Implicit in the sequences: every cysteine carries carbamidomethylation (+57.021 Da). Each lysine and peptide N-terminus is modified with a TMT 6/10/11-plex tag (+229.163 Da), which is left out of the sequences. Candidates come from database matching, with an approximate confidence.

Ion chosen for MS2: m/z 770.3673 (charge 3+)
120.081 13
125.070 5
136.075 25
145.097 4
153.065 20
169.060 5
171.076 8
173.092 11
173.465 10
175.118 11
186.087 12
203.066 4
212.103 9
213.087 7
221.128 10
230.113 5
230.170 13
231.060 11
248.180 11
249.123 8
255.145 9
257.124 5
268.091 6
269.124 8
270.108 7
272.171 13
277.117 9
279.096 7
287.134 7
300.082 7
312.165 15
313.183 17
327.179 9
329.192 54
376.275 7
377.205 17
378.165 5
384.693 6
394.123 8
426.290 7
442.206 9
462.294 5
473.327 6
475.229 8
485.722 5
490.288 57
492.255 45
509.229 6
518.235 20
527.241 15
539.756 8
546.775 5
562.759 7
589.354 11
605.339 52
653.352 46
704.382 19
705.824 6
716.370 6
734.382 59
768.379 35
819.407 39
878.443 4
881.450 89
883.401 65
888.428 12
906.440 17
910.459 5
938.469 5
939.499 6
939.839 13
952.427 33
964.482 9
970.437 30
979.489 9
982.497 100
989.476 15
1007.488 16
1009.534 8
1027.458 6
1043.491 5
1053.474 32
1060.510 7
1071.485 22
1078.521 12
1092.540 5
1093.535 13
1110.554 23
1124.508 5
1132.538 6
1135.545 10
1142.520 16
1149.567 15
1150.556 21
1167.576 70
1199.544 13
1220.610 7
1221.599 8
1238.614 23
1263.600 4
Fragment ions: y1 +R 175.12 | y2 +P 272.17 | y3 +G 329.19 | y4 +Y 492.26 | y5 +L 605.34 | y6 +E 734.38 | y7 +F 881.45 | y8 +T 982.50 | y9 +Q 1110.55 | y10 +G 1167.58 | y11 +A 1238.61 | b1 +M(+15.99) 377.21 | b2 +L 490.29 | b3 +Y 653.35 | b4 +D 768.38 | b5 +D 883.40 | b6 +S 970.44 | b7 +T 1071.49 | b8 +A 1142.52 | b9 +G 1199.54 | y2-NH3 255.15 | y3-NH3 312.17 | y4-NH3 475.23 | y6-H2O 716.37 | y8-H2O 964.48 | y9-H2O 1092.54 | y9-NH3 1093.54 | y9-H2O++ 546.78 | y10-H2O 1149.57 | y10-NH3 1150.56 | y11-H2O 1220.61 | b2-CH4SO 426.29 | b3-CH4SO 589.35 | b4-CH4SO 704.38 | b5-CH4SO 819.41 | b6-CH4SO 906.44 | b6-H2O 952.43 | b7-CH4SO 1007.49 | b7-H2O 1053.47 | b8-CH4SO 1078.52 | b8-H2O 1124.51 | b9-CH4SO 1135.55 | b10-CH4SO 1263.60 | a2 462.29 | a7 1043.49 | internal TA-CO 145.10 | internal TA 173.09 | internal GQ 186.09 | internal DS 203.07 | internal QT-H2O 212.10 | internal TF-CO 221.13 | internal QT 230.11 | internal DD 231.06 | internal TF 249.12 | internal AGQ 257.12 | internal GQT-H2O 269.12 | internal FE 277.12 | internal YD 279.10 | internal GQT 287.13 | internal TFE 378.17 | internal YDD 394.12 | imm(F) 120.08 | imm(Y) 136.08 | whole tag 230.17
Candidates: {"M(+15.99)LYDDSTAGQTFELYGPR": 0.99}
Modifications: oxidation on M1; Formula: C99[13C]4H154N23[15N]O34S; Calculated monoisotopic mass: 2308.0885 Da; Intensity explained: 81%; Bonds covered: 17 of 17

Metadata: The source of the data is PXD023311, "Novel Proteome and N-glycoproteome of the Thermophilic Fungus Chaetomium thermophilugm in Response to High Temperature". Source species: Thermochaetoides thermophila. Experimental condition: strain: CGMCC 3.17990; material: mycelium; medium: CCM medium; time: 3 days growth; temperature: 30, 50 and 55 °C mixed in one TMT set; fraction: 14. The protease here was trypsin. How were the spectra acquired? On Q Exactive Plus, using HCD.